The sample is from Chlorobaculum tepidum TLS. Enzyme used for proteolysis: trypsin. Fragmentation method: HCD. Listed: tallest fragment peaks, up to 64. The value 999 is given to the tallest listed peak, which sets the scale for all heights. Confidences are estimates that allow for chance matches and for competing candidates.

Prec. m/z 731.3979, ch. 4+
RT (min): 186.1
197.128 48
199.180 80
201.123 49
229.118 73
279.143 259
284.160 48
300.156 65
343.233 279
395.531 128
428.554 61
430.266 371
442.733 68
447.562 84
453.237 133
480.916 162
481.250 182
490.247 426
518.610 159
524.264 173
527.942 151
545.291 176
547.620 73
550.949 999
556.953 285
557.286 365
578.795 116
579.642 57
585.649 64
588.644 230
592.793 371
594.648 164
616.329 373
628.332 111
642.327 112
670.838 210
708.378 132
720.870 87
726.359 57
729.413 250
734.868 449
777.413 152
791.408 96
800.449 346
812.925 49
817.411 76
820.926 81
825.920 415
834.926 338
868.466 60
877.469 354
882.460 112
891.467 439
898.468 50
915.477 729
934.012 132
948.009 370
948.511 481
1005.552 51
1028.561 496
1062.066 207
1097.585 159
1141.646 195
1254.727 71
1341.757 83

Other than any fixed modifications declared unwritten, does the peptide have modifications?
None to report.

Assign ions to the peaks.
- y3, 343.233
- y4, 430.266
- y5, 545.291
- y6, 616.329
- y7, 729.413
- y8, 800.449
- y9, 915.477
- y10, 1028.561
- y11, 1141.646
- y12, 1254.727
- y13, 1341.757
- b4 2+, 279.143
- b7 2+, 442.733
- b8 2+, 524.264
- b9 2+, 592.793
- b9 3+, 395.531
- b10 2+, 642.327
- b10 3+, 428.554
- b11 2+, 670.838
- b11 3+, 447.562
- b12 2+, 734.868
- b12 3+, 490.247
- b13 2+, 791.408
- b13 3+, 527.942
- b14 2+, 834.926
- b14 3+, 556.953
- b15 2+, 891.467
- b15 3+, 594.648
- b16 2+, 948.009
- b18 2+, 1062.066
- b18 3+, 708.378
- b19 2+, 1097.585
- y6-NH3 2+, 300.156
- b12-NH3 2+, 726.359
- b14-H2O 2+, 825.920
- b15-H2O 2+, 882.460
- internal PV, 197.128
- internal IS, 201.123
- internal VE, 229.118
- internal SPV, 284.160
- b14 3+ M+1, 557.286
- b16 2+ M+1, 948.511

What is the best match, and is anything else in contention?
RREDVVEYHVGQISLLIDALADSPVK [firm]

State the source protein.
NAD-dependent epimerase/dehydratase domain-containing protein (CT0189, Q8KFY1), residues 79 to 104.